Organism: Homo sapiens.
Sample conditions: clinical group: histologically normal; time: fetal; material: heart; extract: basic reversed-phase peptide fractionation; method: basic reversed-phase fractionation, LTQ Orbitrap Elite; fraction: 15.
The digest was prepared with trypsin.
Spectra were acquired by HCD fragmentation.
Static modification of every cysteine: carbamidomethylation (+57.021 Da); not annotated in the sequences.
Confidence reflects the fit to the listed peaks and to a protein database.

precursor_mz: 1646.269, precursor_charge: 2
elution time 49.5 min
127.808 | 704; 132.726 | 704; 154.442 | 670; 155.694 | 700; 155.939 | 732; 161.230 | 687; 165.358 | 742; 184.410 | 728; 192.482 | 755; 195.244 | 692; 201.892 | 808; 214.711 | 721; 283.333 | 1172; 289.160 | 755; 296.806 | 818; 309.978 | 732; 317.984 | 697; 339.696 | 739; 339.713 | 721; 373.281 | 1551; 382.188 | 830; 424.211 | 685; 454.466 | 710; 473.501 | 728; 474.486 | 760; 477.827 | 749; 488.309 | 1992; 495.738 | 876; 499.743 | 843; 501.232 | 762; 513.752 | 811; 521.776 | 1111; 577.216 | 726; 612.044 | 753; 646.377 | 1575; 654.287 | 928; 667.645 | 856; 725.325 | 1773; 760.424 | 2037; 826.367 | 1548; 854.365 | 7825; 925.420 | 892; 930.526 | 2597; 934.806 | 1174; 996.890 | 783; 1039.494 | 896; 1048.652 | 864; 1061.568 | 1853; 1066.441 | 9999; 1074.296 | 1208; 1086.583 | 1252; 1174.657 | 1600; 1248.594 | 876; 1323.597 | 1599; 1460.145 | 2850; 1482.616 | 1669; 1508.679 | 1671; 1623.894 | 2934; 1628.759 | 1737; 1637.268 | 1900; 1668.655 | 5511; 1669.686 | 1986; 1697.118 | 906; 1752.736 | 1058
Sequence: (pyro)-QREEQAEPDGTEEADKSAYLMGLNSADLLK (confidence 0.90)
Chemical formula: C138H219N37O54S; Monoisotopic mass: 3290.5249 Da; Matched intensity: 56%; Protein match: Myosin-7 (MYH7, P12883); Location: 368-397; Organism: Homo sapiens; Measured neutral mass: 3290.523 Da
Matched peaks:
373.281 → y3
488.309 → y4
646.377 → y6
654.287 → b5
725.325 → b6
760.424 → y7
826.367 → a7
854.365 → b7
930.526 → y9
1061.568 → y10
1066.441 → b9
1174.657 → y11
1323.597 → b24(2+)
1460.145 → b27(2+)
1482.616 → b13
1623.894 → y15
1637.268 → parent-H2O(2+)
1668.655 → b15